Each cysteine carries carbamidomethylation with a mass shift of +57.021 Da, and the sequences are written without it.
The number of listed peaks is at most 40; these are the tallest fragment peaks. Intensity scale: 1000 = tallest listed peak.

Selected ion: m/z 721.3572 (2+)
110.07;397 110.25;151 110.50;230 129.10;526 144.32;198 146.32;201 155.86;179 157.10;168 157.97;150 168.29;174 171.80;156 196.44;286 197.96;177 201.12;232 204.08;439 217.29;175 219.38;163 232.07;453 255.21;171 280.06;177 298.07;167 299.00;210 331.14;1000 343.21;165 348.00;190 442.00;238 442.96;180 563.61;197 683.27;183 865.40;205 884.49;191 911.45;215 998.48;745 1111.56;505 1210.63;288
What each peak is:
mz,ion
129.10,y1-H2O+
204.08,a2+
232.07,b2+
331.14,b3+
911.45,y8+
998.48,y9+
1111.56,y10+
1210.63,y11+
Suggested sequence: CAVISYAERGTSK
Match probability: 90%
PTMs: only the fixed ones; Chemical formula: C60H100N18O21S; Monoisotopic mass: 1440.7031 Da; Precursor mass error: -2.3 ppm; Intensity explained: 44%; Bonds covered: 4 of 12; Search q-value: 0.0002; Neutral mass: 1440.700 Da

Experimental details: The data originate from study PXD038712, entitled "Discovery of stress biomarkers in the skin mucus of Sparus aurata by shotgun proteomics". In terms of species, the sample is from Sparus aurata. The sample: material: skin mucus; treatment: hypoxia. Enzyme: trypsin. The instrument in this experiment was Q Exactive.